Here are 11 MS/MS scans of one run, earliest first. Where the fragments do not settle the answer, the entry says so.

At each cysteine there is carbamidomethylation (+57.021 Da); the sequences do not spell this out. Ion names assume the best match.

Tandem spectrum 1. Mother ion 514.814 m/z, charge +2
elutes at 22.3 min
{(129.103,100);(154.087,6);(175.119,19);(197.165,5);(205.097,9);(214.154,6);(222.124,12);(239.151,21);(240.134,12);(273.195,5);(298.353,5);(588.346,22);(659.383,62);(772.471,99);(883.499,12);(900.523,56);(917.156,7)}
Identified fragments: {"y1": 175.119, "b2-H2O": 239.151, "b2-NH3": 240.134, "y6": 772.471, "y7-NH3": 883.499, "y7": 900.523}
Peptide call: KQVQKLER (0.90)
Monoisotopic mass: 1027.6138 Da; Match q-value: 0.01; Organism: Mus musculus

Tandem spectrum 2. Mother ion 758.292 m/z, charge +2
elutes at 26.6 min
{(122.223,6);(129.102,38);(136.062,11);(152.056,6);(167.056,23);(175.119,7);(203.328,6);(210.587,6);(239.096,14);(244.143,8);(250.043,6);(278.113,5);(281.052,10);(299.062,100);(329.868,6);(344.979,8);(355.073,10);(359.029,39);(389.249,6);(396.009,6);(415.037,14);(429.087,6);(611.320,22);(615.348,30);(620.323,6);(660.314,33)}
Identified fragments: none
Peptide call: no peptide assigned

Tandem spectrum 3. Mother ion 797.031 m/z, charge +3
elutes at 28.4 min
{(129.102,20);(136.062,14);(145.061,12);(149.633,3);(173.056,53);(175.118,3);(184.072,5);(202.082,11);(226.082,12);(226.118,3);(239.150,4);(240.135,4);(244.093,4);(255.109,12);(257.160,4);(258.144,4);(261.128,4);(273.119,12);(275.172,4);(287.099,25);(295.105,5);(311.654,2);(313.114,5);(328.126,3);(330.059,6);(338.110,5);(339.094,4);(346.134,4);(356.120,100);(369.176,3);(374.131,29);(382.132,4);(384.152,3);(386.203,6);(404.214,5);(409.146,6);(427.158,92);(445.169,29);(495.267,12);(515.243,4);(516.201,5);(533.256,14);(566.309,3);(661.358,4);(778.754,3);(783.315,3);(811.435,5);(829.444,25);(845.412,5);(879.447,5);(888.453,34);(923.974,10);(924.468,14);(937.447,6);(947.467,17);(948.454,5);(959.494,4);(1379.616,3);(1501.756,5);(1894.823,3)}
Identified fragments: none
Peptide call: no peptide assigned

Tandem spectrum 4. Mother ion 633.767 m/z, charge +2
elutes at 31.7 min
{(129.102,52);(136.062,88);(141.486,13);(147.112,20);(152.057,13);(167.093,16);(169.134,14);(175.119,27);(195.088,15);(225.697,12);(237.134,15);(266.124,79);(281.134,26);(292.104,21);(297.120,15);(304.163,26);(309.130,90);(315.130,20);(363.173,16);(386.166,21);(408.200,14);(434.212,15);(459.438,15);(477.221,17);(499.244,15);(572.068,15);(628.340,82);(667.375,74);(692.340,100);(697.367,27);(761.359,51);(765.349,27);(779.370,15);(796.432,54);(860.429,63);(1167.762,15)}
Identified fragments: none
Peptide call: not identified

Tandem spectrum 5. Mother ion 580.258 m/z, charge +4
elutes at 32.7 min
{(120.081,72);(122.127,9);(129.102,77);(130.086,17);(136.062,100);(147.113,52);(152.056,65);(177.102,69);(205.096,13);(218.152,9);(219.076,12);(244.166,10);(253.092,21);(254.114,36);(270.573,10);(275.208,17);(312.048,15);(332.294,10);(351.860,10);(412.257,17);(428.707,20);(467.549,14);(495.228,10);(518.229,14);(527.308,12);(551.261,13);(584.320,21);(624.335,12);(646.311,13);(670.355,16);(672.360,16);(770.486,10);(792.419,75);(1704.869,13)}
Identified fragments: {"immonium F": 120.081, "y1-H2O": 129.102, "y1-NH3": 130.086, "y1": 147.113, "b2": 253.092, "y2": 275.208, "y13+++": 467.549, "b10++": 495.228, "int PAFSD": 518.229, "b6": 551.261, "y5": 624.335, "y7": 792.419}
Peptide call: HDAGGIHTEASADS[Phospho]PPAFSDKK (0.75) / HDAGGIHTEAS[Phospho]ADSPPAFSDKK (0.10)
Too few site-determining ions to place the modification firmly.
Organism: Mus musculus

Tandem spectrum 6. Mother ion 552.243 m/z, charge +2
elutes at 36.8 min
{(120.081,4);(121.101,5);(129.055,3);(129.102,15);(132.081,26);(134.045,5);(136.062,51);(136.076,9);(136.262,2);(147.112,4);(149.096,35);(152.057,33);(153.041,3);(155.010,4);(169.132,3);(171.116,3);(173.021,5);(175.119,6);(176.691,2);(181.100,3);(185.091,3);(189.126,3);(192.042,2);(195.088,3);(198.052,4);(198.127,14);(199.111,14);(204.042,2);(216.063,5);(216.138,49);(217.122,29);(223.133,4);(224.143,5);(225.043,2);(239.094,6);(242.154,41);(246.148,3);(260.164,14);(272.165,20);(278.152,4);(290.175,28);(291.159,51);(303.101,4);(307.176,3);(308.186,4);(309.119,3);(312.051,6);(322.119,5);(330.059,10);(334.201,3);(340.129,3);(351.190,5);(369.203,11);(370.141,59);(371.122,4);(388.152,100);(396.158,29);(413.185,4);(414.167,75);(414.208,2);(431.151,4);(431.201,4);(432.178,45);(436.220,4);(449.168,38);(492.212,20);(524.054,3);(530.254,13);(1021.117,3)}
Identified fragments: none
Peptide call: not identified

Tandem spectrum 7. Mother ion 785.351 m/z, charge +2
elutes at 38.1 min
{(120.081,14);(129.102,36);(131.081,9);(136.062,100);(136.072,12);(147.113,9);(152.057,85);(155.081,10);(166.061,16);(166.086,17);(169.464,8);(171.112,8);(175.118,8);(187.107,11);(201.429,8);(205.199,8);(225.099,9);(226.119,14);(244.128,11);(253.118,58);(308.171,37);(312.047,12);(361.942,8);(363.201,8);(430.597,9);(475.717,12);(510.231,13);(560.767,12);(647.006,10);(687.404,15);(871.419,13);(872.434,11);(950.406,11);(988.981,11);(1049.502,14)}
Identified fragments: none
Peptide call: no confident match

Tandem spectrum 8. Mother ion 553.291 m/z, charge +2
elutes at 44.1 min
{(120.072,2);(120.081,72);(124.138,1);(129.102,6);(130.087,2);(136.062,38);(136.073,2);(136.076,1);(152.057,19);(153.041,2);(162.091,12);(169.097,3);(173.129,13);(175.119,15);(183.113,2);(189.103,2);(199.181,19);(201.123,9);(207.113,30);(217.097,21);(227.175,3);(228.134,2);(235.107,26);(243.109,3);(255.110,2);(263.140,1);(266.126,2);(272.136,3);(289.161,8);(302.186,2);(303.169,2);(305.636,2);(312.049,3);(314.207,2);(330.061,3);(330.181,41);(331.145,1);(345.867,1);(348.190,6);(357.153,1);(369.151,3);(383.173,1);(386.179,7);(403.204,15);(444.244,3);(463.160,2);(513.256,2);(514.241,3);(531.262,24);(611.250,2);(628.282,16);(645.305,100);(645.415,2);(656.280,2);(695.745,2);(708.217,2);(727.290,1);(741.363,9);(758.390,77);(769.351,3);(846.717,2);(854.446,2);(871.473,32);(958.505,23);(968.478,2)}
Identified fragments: {"immonium F": 120.081, "int TV-CO": 173.129, "y1": 175.119, "int TV-H2O": 183.113, "int TV": 201.123, "int IN": 228.134, "int NAG": 243.109, "y2-NH3": 272.136, "y2": 289.161, "int TVI": 314.207, "b3-H2O": 330.181, "b3": 348.190, "int NAGN": 357.153, "y3-NH3": 386.179, "y3": 403.204, "y5-NH3": 514.241, "y5": 531.262, "y6-NH3": 628.282, "y6": 645.305, "y7-NH3": 741.363, "y7": 758.390, "y9": 958.505}
Peptide call: FTVINAGNNR (0.50) / FTVNIAGNNR (0.25)
These differ by one swap of neighbours.

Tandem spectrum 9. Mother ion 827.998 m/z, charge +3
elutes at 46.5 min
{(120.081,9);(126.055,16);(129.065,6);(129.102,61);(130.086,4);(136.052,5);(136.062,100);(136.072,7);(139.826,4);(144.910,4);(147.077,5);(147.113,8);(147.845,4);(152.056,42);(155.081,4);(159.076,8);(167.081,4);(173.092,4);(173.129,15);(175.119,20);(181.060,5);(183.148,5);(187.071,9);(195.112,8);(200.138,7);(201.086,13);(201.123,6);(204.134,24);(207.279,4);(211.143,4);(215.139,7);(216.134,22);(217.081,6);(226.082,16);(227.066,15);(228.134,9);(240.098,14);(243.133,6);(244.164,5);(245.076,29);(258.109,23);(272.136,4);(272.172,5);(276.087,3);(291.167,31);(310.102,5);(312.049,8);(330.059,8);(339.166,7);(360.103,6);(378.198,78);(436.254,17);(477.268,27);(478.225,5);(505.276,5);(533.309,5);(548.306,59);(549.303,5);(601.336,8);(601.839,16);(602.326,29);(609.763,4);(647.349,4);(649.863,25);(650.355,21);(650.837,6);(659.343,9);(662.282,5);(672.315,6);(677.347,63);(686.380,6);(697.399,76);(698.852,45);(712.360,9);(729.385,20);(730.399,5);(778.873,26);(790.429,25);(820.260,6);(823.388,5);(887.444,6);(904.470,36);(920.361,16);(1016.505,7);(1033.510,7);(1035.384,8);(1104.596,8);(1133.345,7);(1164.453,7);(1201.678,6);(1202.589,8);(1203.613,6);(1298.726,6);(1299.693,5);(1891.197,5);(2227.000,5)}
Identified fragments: none
Peptide call: unknown

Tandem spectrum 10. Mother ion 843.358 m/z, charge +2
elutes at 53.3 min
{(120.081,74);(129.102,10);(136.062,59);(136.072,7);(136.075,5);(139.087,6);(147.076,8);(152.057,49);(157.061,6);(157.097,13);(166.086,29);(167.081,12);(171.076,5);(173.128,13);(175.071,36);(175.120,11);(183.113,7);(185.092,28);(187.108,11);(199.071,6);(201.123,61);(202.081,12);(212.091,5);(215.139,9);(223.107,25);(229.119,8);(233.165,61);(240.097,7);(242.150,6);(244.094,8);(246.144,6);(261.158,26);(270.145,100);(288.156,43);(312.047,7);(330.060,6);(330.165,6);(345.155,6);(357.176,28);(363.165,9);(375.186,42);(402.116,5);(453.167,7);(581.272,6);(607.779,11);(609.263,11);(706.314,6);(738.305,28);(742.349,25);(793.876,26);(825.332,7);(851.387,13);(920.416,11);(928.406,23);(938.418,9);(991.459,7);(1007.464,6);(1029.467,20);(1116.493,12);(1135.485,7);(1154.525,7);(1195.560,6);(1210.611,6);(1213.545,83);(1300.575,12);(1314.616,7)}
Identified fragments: none
Peptide call: unknown

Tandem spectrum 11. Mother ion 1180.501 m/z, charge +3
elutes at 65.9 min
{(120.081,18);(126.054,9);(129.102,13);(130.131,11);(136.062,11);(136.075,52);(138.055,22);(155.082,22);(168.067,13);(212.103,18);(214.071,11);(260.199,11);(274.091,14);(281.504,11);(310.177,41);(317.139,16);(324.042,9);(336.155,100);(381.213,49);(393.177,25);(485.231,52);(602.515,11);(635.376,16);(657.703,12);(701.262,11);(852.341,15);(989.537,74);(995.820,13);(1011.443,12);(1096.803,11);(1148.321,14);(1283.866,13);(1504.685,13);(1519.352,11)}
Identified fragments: none
Peptide call: no reliable match

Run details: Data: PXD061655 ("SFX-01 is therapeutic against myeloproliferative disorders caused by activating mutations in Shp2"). The sample was sourced from Mus musculus. The study tests whether the sulforaphane complex SFX-01 inhibits hyperactive Shp2 in a Ptpn11 D61G mouse model of Noonan syndrome. For phosphoproteomics, CD11b+ myeloid bone marrow cells from wild-type or Ptpn11 D61G heterozygous mice were treated with PBS or 10 µM SFX-01 for 2 h, and their phosphopeptides were profiled. CD11b+ bone marrow cells lysed in 8 M urea with phosphatase inhibitors; 110 µg protein trypsin-digested; desalting and TiO2 phosphopeptide enrichment on AssayMAP Bravo; nanoLC (60 min gradient) on Q Exactive Plus, data-dependent top15. Sample conditions: material: CD11b+ myeloid bone marrow cells; genotype: Ptpn11 D61G heterozygous; time: 2 h; medium: serum-free medium; extract: TiO2-enriched phosphopeptides. Proteins were digested with trypsin.